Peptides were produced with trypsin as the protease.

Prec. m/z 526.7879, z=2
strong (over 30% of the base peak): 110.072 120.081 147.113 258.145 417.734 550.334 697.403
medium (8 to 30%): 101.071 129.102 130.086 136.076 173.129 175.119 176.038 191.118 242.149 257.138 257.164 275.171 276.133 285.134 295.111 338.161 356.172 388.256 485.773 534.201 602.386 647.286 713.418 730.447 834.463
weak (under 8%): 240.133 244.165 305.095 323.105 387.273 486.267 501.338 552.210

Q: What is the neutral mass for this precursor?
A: Mass (neutral) 1051.561 Da, computed as (m/z − 1.00728) × 2.

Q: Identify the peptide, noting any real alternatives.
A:
1. AFHFYLVR [secure]

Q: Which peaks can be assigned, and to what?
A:
- immonium H, 110.072
- immonium F, 120.081
- immonium Y, 136.076
- y1, 175.119
- a2, 191.118
- int. FH-CO, 257.138
- int. FH, 285.134
- b3-H2O, 338.161
- b3, 356.172
- y3, 387.273
- y6²⁺, 417.734
- y4, 550.334
- y5, 697.403
- y6, 834.463

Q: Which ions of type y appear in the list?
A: y1, y3, y4, y5 and y6.

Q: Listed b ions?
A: b3.

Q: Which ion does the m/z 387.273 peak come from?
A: The peak at m/z 387.273 is the ion y3, which here means the last 3 residues (LVR), charge 1+.

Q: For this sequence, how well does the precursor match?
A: The mass error is +0.9 ppm, as the calculated m/z is 526.7874.